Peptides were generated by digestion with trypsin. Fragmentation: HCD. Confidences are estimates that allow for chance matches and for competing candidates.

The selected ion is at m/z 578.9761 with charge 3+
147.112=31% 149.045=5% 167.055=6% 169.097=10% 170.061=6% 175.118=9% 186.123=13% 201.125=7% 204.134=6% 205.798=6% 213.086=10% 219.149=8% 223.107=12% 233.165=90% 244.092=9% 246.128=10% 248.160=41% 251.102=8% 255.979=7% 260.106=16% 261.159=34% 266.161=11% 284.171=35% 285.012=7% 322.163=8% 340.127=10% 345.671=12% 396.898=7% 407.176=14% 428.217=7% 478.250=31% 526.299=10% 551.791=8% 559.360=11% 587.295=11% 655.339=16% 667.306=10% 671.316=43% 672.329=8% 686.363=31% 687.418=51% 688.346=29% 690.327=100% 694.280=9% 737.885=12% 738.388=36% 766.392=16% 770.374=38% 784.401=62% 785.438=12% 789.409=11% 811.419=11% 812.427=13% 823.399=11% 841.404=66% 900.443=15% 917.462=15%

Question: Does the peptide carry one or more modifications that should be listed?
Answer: Yes, as follows: carbamidomethylation on C4 and carbamidomethylation on K6.

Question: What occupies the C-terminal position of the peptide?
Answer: Residue: lysine (K).

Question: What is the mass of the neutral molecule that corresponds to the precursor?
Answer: Evaluating 3 × (m/z − 1.00728) gives 1733.906 Da.

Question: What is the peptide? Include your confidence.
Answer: IFVC[Carbamidomethyl]IK[Carbamidomethyl]QVPDTETK
Reliability: 90%

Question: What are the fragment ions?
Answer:
690.327	y6
233.165	a2
248.160	y2
261.159	b2
147.112	y1
478.250	y4
688.346	y11++
900.443	y8-NH3
917.462	y8
407.176	FVC[Carbamidomethyl] internal
737.885	y12++
345.671	y6++
587.295	C[Carbamidomethyl]IK[Carbamidomethyl]Q internal
789.409	y7
811.419	y13++
551.791	y9++
672.329	y6-H2O

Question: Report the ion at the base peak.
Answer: The signal at m/z 690.327 is annotated y6: the last 6 residues (PDTETK), charge 1+.

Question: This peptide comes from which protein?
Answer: Electron transfer flavoprotein subunit beta (B9G79_00050, A0A1Z3N3K9, Bdellovibrio bacteriovorus), residues 3 to 16 (not unique: other genes encoding it, 3).